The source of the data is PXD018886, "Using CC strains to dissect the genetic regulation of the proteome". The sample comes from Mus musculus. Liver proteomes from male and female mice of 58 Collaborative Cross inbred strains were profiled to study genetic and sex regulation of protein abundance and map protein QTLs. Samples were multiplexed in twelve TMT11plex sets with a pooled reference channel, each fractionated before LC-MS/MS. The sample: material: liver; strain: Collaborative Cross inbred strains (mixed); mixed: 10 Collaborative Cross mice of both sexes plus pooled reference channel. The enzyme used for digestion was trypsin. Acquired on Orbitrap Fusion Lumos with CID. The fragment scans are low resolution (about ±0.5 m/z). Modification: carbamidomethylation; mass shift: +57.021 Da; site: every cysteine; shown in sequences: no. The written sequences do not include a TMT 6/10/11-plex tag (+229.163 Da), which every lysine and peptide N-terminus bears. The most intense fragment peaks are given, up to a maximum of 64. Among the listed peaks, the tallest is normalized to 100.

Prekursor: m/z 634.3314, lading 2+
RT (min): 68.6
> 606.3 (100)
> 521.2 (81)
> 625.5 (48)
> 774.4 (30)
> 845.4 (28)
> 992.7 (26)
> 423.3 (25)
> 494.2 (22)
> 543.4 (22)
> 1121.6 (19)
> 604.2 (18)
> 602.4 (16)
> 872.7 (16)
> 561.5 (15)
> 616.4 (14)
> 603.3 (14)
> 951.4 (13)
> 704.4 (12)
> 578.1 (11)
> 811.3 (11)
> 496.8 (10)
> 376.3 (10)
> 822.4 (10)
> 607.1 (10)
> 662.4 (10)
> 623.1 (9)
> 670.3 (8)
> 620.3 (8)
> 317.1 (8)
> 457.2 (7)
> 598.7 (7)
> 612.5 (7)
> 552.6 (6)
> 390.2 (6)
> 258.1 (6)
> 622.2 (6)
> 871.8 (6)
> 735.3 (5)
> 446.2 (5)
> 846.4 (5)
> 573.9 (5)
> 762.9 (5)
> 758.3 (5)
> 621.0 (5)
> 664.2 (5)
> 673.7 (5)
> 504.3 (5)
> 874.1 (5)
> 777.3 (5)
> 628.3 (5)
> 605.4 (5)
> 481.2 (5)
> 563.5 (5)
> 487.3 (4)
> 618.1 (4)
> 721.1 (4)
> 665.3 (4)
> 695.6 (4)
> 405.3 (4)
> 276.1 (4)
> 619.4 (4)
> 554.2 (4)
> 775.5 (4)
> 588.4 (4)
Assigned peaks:
mz,ion
276.1,y2
423.3,y3
494.2,y4
664.2,y6
811.3,y7
457.2,b2
604.2,b3
774.4,b5
845.4,b6
992.7,b7
1121.6,b8
258.1,y2-H2O
625.5,precursor-H2O++
605.4,b3 13C
775.5,b5 13C
846.4,b6 13C
ID: LNFGLAM(ox)EQ
ID confidence: 99%
Monoisotopic mass: 1266.6481 Da
Mass error: +0.1 ppm
Matched intensity: 33%
Bonds covered: 6 of 8
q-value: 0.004
Source protein: Triokinase/FMN cyclase (Tkfc, Q8VC30)
Species: Mus musculus
Measured neutral mass: 1266.648 Da
Peptide ends: one end was not made by the enzyme